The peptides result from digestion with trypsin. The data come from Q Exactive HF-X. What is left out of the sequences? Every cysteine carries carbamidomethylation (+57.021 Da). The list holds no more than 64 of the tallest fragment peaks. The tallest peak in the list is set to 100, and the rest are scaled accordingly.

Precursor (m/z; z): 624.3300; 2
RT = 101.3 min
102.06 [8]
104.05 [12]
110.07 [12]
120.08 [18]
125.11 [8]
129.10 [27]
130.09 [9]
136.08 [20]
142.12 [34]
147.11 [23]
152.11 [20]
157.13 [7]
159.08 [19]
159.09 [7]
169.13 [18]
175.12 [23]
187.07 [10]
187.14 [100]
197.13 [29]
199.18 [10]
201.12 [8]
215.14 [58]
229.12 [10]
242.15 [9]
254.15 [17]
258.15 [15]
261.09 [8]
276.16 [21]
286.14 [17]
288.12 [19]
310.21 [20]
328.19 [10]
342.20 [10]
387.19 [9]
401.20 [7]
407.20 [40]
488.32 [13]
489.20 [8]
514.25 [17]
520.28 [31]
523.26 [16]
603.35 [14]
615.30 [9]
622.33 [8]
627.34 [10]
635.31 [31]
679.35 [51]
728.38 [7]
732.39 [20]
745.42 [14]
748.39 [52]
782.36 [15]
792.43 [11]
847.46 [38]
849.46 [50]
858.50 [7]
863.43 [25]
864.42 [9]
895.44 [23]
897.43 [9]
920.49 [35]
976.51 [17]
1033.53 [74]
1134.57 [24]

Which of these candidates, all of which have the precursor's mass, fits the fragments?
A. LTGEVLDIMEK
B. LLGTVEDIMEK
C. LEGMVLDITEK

A, LTGEVLDIMEK.

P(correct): 99%
Annotated peaks:
187.14 → a2
1033.53 → y9
215.14 → b2
748.39 → y6
407.20 → y3
847.46 → y7
635.31 → y5
520.28 → y4
197.13 → b2-H2O
129.10 → y1-H2O
1134.57 → y10
147.11 → y1
276.16 → y2
159.08 → int TG
288.12 → int TGE
254.15 → b3-H2O
286.14 → int GEV
976.51 → y8
258.15 → y2-H2O
104.05 → imm M
342.20 → int EVL
187.07 → int GE
229.12 → int EV
328.19 → int VLD
387.19 → int TGEV
130.09 → y1-NH3
201.12 → int EV-CO
489.20 → int DIME
261.09 → int ME
102.06 → imm E
401.20 → b4
728.38 → b7